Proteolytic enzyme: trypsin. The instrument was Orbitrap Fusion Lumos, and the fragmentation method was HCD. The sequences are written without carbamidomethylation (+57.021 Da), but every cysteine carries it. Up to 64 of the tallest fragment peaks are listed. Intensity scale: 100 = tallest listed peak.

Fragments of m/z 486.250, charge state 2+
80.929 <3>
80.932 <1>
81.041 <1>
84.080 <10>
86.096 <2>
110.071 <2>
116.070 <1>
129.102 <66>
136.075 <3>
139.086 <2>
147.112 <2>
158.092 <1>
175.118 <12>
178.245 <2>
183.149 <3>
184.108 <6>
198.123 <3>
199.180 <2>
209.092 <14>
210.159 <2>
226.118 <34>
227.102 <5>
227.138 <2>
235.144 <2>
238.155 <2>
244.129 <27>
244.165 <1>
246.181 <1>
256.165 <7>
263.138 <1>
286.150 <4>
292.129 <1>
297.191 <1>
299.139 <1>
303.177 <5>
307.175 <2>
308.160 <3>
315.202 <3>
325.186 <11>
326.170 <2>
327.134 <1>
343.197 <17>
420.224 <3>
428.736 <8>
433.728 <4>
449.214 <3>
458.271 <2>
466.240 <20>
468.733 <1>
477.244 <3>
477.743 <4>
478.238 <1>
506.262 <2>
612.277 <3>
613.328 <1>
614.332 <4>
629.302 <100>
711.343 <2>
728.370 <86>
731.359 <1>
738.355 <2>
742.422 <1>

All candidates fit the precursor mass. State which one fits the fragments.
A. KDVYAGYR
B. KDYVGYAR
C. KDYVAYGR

A
Series b and y, matched ions: 7 for A, 5 for B and 5 for C.

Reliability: 90%
Runners-up: DKVYAGYR (confidence 5%)
Fragment assignments under the best match: y(5) 629.302; y(6) 728.370; b(2)-H2O 226.118; b(2) 244.129; y(4) 466.240; b(3) 343.197; y(1) 175.118; b(3)-H2O 325.186; imm. K-NH3 84.080; b(2)-NH3 227.102; precursor-H2O^2+ M+1 477.743; imm. Y 136.075; precursor-H2O^2+ 477.244; a(3) 315.202; y(4)-NH3 449.214; y(5)-NH3 612.277; b(3)-NH3 326.170; y(6)-NH3 711.343; internal VY-CO 235.144; b(4) 506.262; internal YAG 292.129; y(1)-NH3 158.092; internal VY 263.138